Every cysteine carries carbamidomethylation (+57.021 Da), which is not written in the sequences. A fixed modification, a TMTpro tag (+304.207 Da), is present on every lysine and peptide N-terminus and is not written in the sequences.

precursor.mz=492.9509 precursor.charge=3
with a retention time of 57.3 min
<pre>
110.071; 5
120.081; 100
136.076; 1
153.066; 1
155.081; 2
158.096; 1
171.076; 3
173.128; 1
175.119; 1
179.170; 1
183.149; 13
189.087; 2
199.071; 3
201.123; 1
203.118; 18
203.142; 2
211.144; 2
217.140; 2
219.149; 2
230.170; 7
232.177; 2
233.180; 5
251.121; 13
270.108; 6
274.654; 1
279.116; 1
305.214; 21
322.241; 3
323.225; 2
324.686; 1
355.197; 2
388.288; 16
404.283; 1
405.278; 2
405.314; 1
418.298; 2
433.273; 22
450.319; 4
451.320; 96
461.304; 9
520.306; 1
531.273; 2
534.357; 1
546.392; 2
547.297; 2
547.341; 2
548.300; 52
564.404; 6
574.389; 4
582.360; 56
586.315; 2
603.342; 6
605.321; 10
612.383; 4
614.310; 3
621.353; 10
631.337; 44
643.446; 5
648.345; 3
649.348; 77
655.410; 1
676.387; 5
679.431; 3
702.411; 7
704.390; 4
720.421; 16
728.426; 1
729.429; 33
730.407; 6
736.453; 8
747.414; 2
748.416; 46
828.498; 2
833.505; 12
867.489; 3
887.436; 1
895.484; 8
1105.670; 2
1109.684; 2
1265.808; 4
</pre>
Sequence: QDTVFMK (0.99)
Elemental formula: C54[13C]14H111N11[15N]4O18S | Error: +0.4 ppm | Share of listed intensity explained: 73% | Measured neutral mass: 1475.831 Da
Assignments: immonium F 120.081, y1 451.320, b3 649.348, y2 582.360, b2 548.300, b4 748.416, b3-H2O 631.337, y3 729.429, b1 433.273, tag ion 305.214, a4 720.421, internal-FM-CO 251.121, a3 621.353, b5 895.484, b4-H2O 730.407, a5 867.489, a1 405.278, b2-NH3 531.273, y4 828.498, a2 520.306, internal-TV 201.123, internal-TV-CO 173.128, internal-FM 279.116

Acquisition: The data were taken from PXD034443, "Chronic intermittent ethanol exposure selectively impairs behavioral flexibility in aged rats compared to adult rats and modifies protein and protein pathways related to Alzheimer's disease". Sample source (organism): Rattus norvegicus. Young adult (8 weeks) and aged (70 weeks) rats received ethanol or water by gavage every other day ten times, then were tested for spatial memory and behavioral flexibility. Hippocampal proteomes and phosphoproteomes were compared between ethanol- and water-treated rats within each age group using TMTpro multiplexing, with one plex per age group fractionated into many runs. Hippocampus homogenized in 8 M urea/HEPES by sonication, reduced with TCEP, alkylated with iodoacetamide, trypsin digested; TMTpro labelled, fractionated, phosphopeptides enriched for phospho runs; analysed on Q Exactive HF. The sample: material: hippocampus; time: aged (70 weeks old at start); tmt mix: ethanol gavage and water gavage rats; fraction: 6. Proteolysis was carried out with trypsin. What were the spectra measured on? Q Exactive HF.